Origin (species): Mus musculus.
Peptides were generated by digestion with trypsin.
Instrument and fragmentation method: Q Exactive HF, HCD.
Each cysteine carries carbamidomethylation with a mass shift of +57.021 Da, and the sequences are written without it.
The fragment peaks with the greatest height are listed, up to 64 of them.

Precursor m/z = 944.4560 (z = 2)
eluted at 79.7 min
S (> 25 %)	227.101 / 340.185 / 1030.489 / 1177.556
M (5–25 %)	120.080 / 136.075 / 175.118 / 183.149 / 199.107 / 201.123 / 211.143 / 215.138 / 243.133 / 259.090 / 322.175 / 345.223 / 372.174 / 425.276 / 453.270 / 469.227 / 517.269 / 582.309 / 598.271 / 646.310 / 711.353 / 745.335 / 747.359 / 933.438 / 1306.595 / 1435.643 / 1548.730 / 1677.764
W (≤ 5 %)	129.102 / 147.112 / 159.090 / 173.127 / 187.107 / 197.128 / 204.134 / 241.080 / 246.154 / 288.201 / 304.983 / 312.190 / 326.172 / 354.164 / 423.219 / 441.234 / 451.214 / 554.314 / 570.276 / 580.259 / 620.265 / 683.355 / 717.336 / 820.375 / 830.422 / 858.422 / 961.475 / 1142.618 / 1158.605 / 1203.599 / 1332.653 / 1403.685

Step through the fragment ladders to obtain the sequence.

In neutral form, the 2+ precursor at m/z 944.4560 has a mass of 1886.897 Da.

In the y series, reading runs from the C-terminus and begins at water plus a proton (19.018):
y1 175.118: +156.100 = R
y2 246.154: +71.036 = A
y3 345.223: +99.069 = V
y5 517.269: +172.046 = tentatively D + G, order unknown
y6 646.310: +129.041 = E
y7 747.359: +101.049 = T
y8 933.438: +186.079 = W
y9 1030.489: +97.051 = P
y10 1177.556: +147.067 = F
y11 1306.595: +129.039 = E
y12 1435.643: +129.048 = E
y13 1548.730: +113.087 = L/I
y14 1677.764: +129.034 = E
Remainder from the last y ion to MH+: 210.14 = tentatively L/I + P, order unknown

b series from the N-terminal end, starting value H+ (1.007):
b2 211.143: +210.136 = tentatively L/I + P, order unknown
b3 340.185: +129.042 = E
b4 453.270: +113.085 = L/I
b5 582.309: +129.039 = E
b6 711.353: +129.044 = E
b7 858.422: +147.069 = F

Together the steps give {210.136}ELEEFPWTE{172.046}VAR, with each open stretch written as its mass. L stands for leucine or isoleucine, which have the same mass.

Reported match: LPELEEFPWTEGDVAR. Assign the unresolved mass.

LP accounts for the 210.136 gap (calc. 210.137).
GD accounts for the 172.046 gap (calc. 172.048).
The whole peptide comes to 1886.905 Da, against 1886.897 measured.

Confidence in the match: 99%
Annotated peaks:
- Imm-F, 120.080
- Imm-W, 159.090
- y1, 175.118
- a2, 183.149
- internal-PE-CO, 199.107
- b2, 211.143
- internal-EL-CO, 215.138
- internal-PE, 227.101
- internal-EE-H2O, 241.080
- internal-EL, 243.133
- y2, 246.154
- internal-EE, 259.090
- a3, 312.190
- b3-H2O, 322.175
- b3, 340.185
- y3, 345.223
- internal-ELE-H2O, 354.164
- internal-ELE, 372.174
- a4, 425.276
- b4, 453.270
- internal-PELE, 469.227
- y5, 517.269
- a5, 554.314
- b5, 582.309
- internal-PELEE, 598.271
- y6, 646.310
- a6, 683.355
- b6, 711.353
- internal-PELEEF, 745.335
- y7, 747.359
- a7, 830.422
- b7, 858.422
- y8, 933.438
- y9, 1030.489
- y10, 1177.556
- y11, 1306.595
- y12, 1435.643
- y13, 1548.730
- y14, 1677.764